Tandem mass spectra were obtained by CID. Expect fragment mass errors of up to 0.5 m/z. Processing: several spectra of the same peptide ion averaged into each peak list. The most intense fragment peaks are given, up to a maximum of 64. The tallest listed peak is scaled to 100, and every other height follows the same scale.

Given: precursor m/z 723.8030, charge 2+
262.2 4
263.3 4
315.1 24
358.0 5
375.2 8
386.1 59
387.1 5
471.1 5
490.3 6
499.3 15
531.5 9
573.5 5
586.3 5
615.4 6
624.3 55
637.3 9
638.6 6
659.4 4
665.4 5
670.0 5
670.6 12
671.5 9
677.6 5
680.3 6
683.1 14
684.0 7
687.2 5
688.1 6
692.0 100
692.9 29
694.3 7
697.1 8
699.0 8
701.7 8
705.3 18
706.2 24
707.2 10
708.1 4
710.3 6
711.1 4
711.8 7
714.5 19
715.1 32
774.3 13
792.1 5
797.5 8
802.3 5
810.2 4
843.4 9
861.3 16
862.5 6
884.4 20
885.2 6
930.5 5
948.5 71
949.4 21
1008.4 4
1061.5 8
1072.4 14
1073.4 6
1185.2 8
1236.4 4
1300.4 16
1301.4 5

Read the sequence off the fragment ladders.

The precursor at m/z 723.8030, charge 2+, has a neutral mass of 1445.591 Da.

The y-ion series, read from the C-terminus, with a start of 19.018 (water plus a proton):
y2 262.2: +243.2 = a gap that could be D + K/Q, or E + N, or G + W, or R + S
y3 375.2: +113.0 = L/I
y4 490.3: +115.1 = D
y5 637.3: +147.0 = a mass that would fit F, or M(+15.99)
y6 774.3: +137.0 = H
y7 861.3: +87.0 = S
y8 948.5: +87.2 = S
y9 1061.5: +113.0 = L/I
Taking the last y ion from MH+ leaves 385.1 = a stretch that the mass alone does not identify

Here is the b series, read from the N-terminus and starting from a proton (1.007):
b ion 315.1: +314.1 = a gap that could be K/Q + W
b ion 386.1: +71.0 = A
b ion 499.3: +113.2 = L/I
b ion 586.3: +87.0 = S
b ion 810.2: +223.9 = a gap that could be H + S
b ion 1072.4: +262.2 = a gap that could be D + F, or D + M(+15.99), or M + M, or V + Y
b ion 1300.4: +228.0 = a gap that could be D + L/I, or E + V, or M + P, or N + N
Remainder from the last b ion to MH+ minus water: 128.2 = K/Q

The complement of y 262.2 lies 115.0 from b 1300.4: D

These steps get as far as [gap 314.1]ALSSH[gap 147.0]DLD(K/Q), leaving the gaps open. Read L as L or I.

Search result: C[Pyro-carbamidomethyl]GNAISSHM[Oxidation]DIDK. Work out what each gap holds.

C[Pyro-carbamidomethyl]GN weighs 314.068, for the gap of 314.1.
M[Oxidation] weighs 147.035, for the gap of 147.0.
Total: 1445.592 Da calculated, 1445.591 Da from the precursor.

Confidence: 0.99
Matched peaks: [(948.5, "y8"), (386.1, "b4"), (715.1, "precursor-H2O 2+"), (315.1, "b3"), (949.4, "y8 13C"), (861.3, "y7"), (1300.4, "b12"), (499.3, "b5"), (1072.4, "b10"), (774.3, "y6"), (531.5, "y9 2+"), (637.3, "y5"), (843.4, "y7-H2O"), (375.2, "y3"), (1061.5, "y9"), (1073.4, "b10 13C"), (490.3, "y4"), (930.5, "y8-H2O"), (1301.4, "b12 13C"), (387.1, "b4 13C"), (586.3, "b6"), (810.2, "b8"), (262.2, "y2")]